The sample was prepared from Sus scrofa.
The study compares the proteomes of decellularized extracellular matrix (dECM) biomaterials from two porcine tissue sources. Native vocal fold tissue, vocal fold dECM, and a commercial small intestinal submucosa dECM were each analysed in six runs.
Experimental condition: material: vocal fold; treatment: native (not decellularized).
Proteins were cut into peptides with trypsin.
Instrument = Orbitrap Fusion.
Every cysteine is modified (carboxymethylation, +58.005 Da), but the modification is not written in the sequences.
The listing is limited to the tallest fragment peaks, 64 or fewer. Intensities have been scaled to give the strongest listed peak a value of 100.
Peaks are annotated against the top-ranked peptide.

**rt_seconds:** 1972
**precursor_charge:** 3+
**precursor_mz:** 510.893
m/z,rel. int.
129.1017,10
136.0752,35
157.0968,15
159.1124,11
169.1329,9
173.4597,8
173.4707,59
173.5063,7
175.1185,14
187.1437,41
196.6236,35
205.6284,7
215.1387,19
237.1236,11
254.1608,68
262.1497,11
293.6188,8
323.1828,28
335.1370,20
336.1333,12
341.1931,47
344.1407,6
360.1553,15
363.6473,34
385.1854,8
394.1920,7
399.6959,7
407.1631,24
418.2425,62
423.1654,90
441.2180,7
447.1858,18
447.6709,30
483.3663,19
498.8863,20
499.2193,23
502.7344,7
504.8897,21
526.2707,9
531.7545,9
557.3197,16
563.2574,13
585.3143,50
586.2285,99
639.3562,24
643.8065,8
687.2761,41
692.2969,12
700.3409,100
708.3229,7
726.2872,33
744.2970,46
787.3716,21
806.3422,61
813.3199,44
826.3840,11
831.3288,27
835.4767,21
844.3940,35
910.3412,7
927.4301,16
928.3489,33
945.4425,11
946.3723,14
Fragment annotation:
136.0752,Imm-Y
175.1185,y1
254.1608,b2
293.6188,y4++
323.1828,b3-H2O
335.1370,y5-H2O++
336.1333,y2
341.1931,b3
344.1407,y5++
360.1553,PFD internal
363.6473,y6-H2O++
385.1854,b7-H2O++
394.1920,b7++
407.1631,y7-H2O++
423.1654,y3
447.1858,SPFD internal
504.8897,parent-H2O+++
557.3197,a5
585.3143,b5
586.2285,y4
687.2761,y5
700.3409,b6
726.2872,y6-H2O
744.2970,y6
787.3716,b7
813.3199,y7-H2O
826.3840,b8-H2O
831.3288,y7
844.3940,b8
927.4301,b9-H2O
928.3489,y8-H2O
945.4425,b9
Leading candidate: RPSPFDSGTYSCR
P(correct): 99%
Lower-ranked matches: -
Modified residues: only the fixed ones
Chemical formula: C64H95N19O23S
Theoretical neutral mass: 1529.6569 Da
Matched intensity: 63%
Precursor neutral mass: 1529.657 Da
Residues whose order the peaks leave open: R1-P2, P4-F5